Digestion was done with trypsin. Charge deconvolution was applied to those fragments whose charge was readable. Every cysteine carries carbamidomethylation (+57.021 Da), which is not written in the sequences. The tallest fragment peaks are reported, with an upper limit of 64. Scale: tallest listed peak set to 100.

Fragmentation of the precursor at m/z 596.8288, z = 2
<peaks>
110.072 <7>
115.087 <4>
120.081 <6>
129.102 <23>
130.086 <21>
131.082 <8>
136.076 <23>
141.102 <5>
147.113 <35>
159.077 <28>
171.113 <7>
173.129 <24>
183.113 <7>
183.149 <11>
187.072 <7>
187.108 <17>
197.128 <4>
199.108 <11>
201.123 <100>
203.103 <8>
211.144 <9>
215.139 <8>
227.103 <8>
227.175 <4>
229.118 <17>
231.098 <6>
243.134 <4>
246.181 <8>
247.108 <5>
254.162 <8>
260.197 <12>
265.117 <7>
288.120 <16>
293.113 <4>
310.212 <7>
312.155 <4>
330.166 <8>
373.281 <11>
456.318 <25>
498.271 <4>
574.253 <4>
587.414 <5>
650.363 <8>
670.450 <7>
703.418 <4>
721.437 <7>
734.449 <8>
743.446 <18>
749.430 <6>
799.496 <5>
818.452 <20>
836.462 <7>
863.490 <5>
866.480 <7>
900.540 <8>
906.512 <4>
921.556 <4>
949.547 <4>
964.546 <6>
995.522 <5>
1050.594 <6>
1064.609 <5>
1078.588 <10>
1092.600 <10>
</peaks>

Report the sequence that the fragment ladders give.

In neutral form, the 2+ precursor at m/z 596.8288 has a mass of 1191.643 Da.

y series (read from the C-terminus; start 19.018, water plus a proton):
y1 147.113: +128.095 = K
y2 260.197: +113.084 = L/I
y3 373.281: +113.084 = L/I
y5 587.414: +214.133 = a gap (could be L/I + T, in either order)
y6 734.449: +147.035 = M(+15.99)
y7 863.490: +129.041 = E
y8 964.546: +101.056 = T
From the final y ion to the whole peptide (MH+): 228.10 = a gap (could be D + L/I, or E + V, or M + P, or N + N, in either order)

The b ions, taken from the N-terminus, build up from a proton (1.007):
b2 229.118: +228.111 = a gap (could be D + L/I, or E + V, or M + P, in either order)
b3 330.166: +101.048 = T

Result: {228.111}TEM[+15.9949]{214.133}LLK, incomplete where a mass is shown. L stands for leucine or isoleucine, which have the same mass.

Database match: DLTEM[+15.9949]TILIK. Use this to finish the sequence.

228.111 = DL (calculated 228.111)
214.133 = TI (calculated 214.132)
Whole peptide: calculated 1191.642 Da, measured 1191.643.

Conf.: high
Annotated peaks: 147.113 (y1) | 260.197 (y2) | 373.281 (y3) | 587.414 (y5) | 734.449 (y6) | 863.490 (y7) | 964.546 (y8) | 229.118 (b2) | 330.166 (b3) | 129.102 (y1-H2O) | 130.086 (y1-NH3) | 670.450 (y6-CH4SO) | 799.496 (y7-CH4SO) | 900.540 (y8-CH4SO) | 312.155 (b3-H2O) | 201.123 (a2)